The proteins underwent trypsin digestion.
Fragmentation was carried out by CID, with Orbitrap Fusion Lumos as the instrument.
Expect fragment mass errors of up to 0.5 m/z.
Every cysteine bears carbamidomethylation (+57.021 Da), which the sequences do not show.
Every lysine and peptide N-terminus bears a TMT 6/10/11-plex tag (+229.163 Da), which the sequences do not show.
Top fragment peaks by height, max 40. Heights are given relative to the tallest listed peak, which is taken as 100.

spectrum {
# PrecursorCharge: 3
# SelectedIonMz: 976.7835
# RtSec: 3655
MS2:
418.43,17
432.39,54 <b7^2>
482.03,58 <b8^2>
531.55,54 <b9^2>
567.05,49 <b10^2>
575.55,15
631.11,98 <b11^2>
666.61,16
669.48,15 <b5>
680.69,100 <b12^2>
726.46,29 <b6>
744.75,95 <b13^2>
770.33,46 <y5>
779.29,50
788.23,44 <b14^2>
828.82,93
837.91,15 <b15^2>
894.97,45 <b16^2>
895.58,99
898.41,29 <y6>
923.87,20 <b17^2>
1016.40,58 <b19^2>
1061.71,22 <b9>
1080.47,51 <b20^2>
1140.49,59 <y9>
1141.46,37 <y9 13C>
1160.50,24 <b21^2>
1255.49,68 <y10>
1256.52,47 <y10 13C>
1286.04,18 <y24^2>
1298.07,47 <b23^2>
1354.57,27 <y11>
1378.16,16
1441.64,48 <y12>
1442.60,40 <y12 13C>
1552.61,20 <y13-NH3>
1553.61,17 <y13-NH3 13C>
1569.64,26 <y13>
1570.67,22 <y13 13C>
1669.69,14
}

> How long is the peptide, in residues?
25 amino acid residues.

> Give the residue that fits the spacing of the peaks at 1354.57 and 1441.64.
A difference of 87.07 is observed; it matches serine (S), residue mass 87.03.

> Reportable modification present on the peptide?
No modification to report.

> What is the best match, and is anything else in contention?
EPGGVGHVVAQVQSVDGNAQCCDCR
Assignment confidence: 0.99
Other candidates: none